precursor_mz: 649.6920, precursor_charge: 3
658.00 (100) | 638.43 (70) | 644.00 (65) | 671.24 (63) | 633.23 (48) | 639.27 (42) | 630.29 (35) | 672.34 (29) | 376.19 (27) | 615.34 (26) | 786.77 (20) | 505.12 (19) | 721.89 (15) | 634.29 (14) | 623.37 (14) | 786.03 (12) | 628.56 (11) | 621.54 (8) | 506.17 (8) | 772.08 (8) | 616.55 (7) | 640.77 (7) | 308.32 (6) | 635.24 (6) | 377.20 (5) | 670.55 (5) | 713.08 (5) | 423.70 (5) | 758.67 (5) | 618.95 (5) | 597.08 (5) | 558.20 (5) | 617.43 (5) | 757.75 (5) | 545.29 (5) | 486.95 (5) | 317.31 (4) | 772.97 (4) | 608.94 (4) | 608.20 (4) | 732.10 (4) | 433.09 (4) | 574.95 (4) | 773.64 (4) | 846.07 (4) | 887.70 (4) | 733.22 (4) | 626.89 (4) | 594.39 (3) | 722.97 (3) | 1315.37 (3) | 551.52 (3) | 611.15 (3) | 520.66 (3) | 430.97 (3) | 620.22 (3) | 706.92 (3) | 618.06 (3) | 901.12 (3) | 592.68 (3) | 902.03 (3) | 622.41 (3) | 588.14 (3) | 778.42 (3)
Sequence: (tmt)-VASALPGM(ox)ENVQEK(tmt)
Confidence: firm
Modifications: a TMT 6/10/11-plex tag on the N-terminus, oxidation on M8 and a TMT 6/10/11-plex tag on K14; Elemental formula: C78[13C]8H145N19[15N]2O27S; Precursor mass error: -0.4 ppm; Bond coverage: 6 of 13; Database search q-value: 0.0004; Protein match: Ras-related protein Rab-6B (Rab6b, P61294); Species: Mus musculus; Precursor neutral mass: 1946.054 Da; Stretches of unproven order: V1-A4, P6-N10
Interpreted peaks: 376.19 (y1), 505.12 (y2), 633.23 (y3), 638.43 (y9^2), 558.20 (b4), 671.24 (b5), 608.20 (b10^2), 658.00 (b11^2), 786.77 (b13^2), 615.34 (y3-H2O), 721.89 (b12^2 or y11-H2O^2), 644.00 (precursor-H2O^3), 377.20 (y1 iso1), 506.17 (y2 iso1), 634.29 (y3 iso1), 672.34 (b5 iso1)

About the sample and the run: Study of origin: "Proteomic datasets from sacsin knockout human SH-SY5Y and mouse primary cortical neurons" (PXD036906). The sample is from Mus musculus. Protease for the digest: trypsin. Ions fragmented via CID. Fragment tolerance: 0.5 m/z.